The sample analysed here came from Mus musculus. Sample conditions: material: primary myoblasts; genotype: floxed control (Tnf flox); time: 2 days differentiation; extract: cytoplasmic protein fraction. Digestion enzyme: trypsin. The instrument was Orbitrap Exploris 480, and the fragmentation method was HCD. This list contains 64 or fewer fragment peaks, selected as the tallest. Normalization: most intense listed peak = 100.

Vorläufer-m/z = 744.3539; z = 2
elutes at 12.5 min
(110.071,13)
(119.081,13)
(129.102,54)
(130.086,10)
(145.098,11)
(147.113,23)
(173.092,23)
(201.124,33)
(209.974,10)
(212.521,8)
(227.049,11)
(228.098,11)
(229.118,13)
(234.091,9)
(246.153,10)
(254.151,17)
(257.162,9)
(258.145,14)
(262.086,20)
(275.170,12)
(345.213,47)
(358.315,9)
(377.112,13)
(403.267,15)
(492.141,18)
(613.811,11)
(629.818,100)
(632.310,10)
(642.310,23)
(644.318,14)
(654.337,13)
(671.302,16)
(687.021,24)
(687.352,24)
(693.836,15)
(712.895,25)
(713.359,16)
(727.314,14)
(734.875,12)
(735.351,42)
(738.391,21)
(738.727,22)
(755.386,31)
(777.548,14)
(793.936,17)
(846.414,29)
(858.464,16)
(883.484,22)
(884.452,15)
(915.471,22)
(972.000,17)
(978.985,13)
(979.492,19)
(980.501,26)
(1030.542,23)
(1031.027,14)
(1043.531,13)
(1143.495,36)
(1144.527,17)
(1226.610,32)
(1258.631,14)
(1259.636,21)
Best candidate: TC[+57.0215]DDLKLC[+57.0215]HPTK
Certainty: almost certain, 99%
Other candidates: none
Calculated monoisotopic mass: 1486.6908 Da | Error: +1.6 ppm | Bonds covered: 9 of 11 | Taxon: Mus musculus | Residues the ladder does not order: C8-H9, P10-T11
Labelled peaks:
mz,ion
129.102,y1-H2O
345.213,y3
735.351,p-H2O^2
1143.495,b9
1226.610,y10
755.386,y6
846.414,b7
147.113,y1
642.310,y5
883.484,y7
262.086,b2
492.141,b4
671.302,b11^2
693.836,y11^2
110.071,H immonium
377.112,b3
613.811,y10^2
130.086,y1-NH3
234.091,a2